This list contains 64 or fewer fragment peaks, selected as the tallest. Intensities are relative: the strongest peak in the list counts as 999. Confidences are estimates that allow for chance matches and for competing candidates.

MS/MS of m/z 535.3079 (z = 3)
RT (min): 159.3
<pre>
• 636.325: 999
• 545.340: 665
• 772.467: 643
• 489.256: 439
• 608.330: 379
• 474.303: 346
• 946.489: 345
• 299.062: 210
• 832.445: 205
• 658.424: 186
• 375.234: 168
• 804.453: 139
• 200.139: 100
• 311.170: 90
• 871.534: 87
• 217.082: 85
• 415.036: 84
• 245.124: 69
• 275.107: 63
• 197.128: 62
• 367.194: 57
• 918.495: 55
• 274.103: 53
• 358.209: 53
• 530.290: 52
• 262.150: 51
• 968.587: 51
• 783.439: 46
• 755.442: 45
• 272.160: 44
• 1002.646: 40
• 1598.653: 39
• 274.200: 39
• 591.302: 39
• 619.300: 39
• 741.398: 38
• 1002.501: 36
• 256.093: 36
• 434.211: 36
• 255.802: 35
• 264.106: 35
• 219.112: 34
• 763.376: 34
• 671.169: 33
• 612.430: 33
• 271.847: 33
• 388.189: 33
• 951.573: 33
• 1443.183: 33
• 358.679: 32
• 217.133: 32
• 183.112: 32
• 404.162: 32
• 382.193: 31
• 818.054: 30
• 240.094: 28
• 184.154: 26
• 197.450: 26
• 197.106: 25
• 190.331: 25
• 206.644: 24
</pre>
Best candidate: RFANFPVNIAVLSR
Match probability: 99%
Lower-ranked matches: n/a
Monoisotopic mass: 1602.8994 Da | Precursor mass error: +1.5 ppm | Intensity explained: 77% | Backbone bonds with an ion: 9 of 13 | Species: Chlorobaculum tepidum | Measured neutral mass: 1602.902 Da
Matched peaks:
y2: 262.150
y3: 375.234
y4: 474.303
y5: 545.340
y6: 658.424
y7: 772.467
y8: 871.534
y9: 968.587
b4: 489.256
b5: 636.325
b6++: 367.194
b7: 832.445
b8: 946.489
b9++: 530.290
y2-NH3: 245.124
y3-NH3: 358.209
y7-NH3: 755.442
b5-NH3: 619.300
b6-NH3++: 358.679
a5: 608.330
a7: 804.453
a8: 918.495
int. PV: 197.128
int. FA: 219.112
int. PVN: 311.170

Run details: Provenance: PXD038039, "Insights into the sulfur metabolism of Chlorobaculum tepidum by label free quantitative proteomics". Sample: Chlorobaculum tepidum TLS. Recorded for this sample: material: whole cell lysate; time: 40 hours post incubation. The proteins underwent trypsin digestion. Ion dissociation was performed by HCD.